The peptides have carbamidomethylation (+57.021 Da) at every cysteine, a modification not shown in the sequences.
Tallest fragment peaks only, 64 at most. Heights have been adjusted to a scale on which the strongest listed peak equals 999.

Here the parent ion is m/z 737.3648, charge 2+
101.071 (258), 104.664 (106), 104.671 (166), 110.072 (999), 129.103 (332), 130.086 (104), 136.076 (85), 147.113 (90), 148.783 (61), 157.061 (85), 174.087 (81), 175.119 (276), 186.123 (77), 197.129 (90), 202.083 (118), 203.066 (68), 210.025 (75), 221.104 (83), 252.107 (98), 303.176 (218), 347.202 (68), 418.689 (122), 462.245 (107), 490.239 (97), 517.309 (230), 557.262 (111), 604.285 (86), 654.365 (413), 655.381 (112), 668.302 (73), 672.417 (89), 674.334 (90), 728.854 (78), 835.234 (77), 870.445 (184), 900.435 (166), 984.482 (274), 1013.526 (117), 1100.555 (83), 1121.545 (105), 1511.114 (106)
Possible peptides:
#1 [Gln->pyro-Glu]-QIQHNTDHGITAR, almost certain
Chemical formula: C61H96N22O21; Calculated mass: 1472.7120 Da; Share of listed intensity explained: 54%; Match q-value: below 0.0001; Source protein: UvrABC system protein B (uvrB, Q7WK66); Organism: Bordetella bronchiseptica
Peak identities: {"101.071": "immonium Q", "110.072": "immonium H", "175.119": "y1", "197.129": "a2", "252.107": "internal HN", "347.202": "y3", "462.245": "a4", "490.239": "b4", "517.309": "y5", "604.285": "b5", "654.365": "y6", "728.854": "p-17(2+)", "870.445": "y8", "984.482": "y9", "1121.545": "y10"}

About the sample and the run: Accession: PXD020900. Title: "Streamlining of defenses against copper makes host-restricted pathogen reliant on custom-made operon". The biological source of the sample is Bordetella bronchiseptica. Conditions of this sample: material: cells; medium: Stainer-Scholte medium. The protease here was trypsin. Data acquired on Q Exactive.